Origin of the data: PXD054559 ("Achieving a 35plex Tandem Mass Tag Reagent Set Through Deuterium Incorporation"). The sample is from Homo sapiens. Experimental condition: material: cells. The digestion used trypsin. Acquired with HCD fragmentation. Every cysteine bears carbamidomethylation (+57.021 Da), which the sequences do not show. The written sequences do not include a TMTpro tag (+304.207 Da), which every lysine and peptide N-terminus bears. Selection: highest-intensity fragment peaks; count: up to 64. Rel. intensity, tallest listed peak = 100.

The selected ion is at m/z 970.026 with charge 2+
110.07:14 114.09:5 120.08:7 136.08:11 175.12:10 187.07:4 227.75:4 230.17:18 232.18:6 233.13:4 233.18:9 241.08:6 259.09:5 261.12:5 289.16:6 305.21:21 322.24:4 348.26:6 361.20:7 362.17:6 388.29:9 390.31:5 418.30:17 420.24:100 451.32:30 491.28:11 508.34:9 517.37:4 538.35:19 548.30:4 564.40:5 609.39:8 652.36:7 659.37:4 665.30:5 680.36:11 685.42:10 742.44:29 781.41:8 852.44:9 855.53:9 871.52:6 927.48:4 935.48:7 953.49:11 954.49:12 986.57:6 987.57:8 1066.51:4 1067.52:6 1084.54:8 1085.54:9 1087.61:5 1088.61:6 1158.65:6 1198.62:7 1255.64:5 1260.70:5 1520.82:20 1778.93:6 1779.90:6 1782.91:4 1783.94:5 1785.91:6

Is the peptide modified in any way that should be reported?
No, none to report.

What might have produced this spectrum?
  DPYTATMIGFSK [99%]

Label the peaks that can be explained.
* 451.32 = y(1)
* 538.35 = y(2)
* 685.42 = y(3)
* 742.44 = y(4)
* 855.53 = y(5)
* 986.57 = y(6)
* 1087.61 = y(7)
* 1158.65 = y(8)
* 420.24 = b(1)
* 680.36 = b(3)
* 781.41 = b(4)
* 852.44 = b(5)
* 953.49 = b(6)
* 1084.54 = b(7)
* 935.48 = b(6)-H2O
* 1066.51 = b(7)-H2O
* 652.36 = a(3)
* 233.13 = int PY-CO
* 261.12 = int PY
* 362.17 = int PYT
* 665.30 = int PYTATM
* 120.08 = immonium F
* 136.08 = immonium Y
* 305.21 = intact tag
* 954.49 = b(6)+i
* 987.57 = y(6)+i
* 1085.54 = b(7)+i
* 1088.61 = y(7)+i

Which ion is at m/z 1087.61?
The ion y(7) gives the peak at m/z 1087.61; it corresponds to the last 7 residues (TMIGFSK), charge 1+.

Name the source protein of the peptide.
TBC1 domain family member 15 (TBC1D15, Q8TC07), residues 241 to 252.

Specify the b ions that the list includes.
b1, b3, b4, b5, b6 and b7.

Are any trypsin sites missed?
There are none.